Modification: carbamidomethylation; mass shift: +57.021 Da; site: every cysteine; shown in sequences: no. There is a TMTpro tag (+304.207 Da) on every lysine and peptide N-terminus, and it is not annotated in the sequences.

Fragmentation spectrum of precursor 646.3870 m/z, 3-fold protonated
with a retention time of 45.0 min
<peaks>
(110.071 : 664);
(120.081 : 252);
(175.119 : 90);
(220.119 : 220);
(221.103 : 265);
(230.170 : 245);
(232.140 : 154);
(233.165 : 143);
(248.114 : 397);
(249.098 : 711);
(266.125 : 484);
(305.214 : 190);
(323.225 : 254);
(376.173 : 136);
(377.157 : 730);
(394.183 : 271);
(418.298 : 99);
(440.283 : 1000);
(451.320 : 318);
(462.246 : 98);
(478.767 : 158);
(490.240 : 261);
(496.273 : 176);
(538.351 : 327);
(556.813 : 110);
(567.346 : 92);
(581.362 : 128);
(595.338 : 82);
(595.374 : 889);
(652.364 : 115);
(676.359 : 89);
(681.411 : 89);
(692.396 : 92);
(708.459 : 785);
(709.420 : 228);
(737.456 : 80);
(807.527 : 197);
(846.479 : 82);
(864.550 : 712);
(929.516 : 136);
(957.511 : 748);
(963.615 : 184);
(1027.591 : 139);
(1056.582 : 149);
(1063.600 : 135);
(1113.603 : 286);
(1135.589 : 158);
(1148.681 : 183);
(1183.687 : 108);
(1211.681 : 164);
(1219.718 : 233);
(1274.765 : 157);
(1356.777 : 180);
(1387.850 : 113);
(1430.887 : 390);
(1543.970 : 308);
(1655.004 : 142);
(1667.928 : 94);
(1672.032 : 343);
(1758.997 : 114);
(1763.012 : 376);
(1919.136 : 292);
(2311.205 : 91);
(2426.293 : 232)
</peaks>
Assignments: y1 +K (451.32), y2 +S (538.35), y3 +G (595.37), y4 +L (708.46), y5 +V (807.53), y6 +G (864.55), y7 +V (963.62), b5-NH3 (957.51), b5-H2O^2 (478.77), b6-NH3 (1056.58), b7-NH3 (1113.60), b7-H2O^2 (556.81), b8-H2O (1211.68), Imm-H (110.07), cleaved tag (305.21)
Peptide call: QHQLYVGVLGSK (very high, 99%)
Calculated mass: 1936.1391 Da | Precursor mass error: +0.0 ppm | Share of listed intensity explained: 35% | Backbone bonds with an ion: 7 of 11 | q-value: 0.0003 | Protein: N(G),N(G)-dimethylarginine dimethylaminohydrolase 1 (Ddah1, O08557) | Position in protein: 46-57

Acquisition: The specimen is from Rattus norvegicus. Sample conditions: material: hippocampus; time: young adult (8 weeks old at start); tmt mix: ethanol gavage and water gavage rats; fraction: 17. The protease used was trypsin. The mass spectrometer was Q Exactive HF.